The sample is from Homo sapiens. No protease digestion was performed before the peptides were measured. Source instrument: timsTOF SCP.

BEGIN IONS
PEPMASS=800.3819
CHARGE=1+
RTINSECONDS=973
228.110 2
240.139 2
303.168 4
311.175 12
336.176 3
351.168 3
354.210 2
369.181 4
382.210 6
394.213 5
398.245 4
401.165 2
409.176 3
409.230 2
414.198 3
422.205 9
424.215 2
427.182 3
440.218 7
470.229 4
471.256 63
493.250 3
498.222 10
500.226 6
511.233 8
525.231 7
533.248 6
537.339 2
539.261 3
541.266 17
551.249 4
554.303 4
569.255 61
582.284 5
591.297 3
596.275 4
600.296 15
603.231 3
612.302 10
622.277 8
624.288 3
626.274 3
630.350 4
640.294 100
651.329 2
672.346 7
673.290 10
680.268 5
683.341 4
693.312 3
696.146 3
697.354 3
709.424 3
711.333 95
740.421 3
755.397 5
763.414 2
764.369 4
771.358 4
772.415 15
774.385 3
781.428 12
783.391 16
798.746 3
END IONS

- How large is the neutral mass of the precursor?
  It comes to 799.375 Da, via (m/z − 1.00728) × 1.

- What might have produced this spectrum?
  - AEEPAAAAA	highly likely

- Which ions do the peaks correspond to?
  m/z 303.17: y4
m/z 471.26: y6
m/z 600.30: y7
m/z 427.18: b4
m/z 498.22: b5
m/z 569.26: b6
m/z 640.29: b7
m/z 711.33: b8
m/z 582.28: y7-H2O
m/z 409.18: b4-H2O
m/z 551.25: b6-H2O
m/z 622.28: b7-H2O
m/z 693.31: b8-H2O
m/z 470.23: a5
m/z 541.27: a6
m/z 612.30: a7
m/z 683.34: a8
m/z 240.14: int(PAA)
m/z 311.18: int(PAAA)
m/z 369.18: int(EPAA)
m/z 382.21: int(PAAAA)

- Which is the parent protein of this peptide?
  Myristoylated alanine-rich C-kinase substrate (MARCKS, P29966), residues 298 to 306.

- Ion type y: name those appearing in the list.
  y4, y6 and y7.

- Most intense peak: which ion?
  The identity of the m/z 640.294 peak is b7: the first 7 residues (AEEPAAA), charge 1+.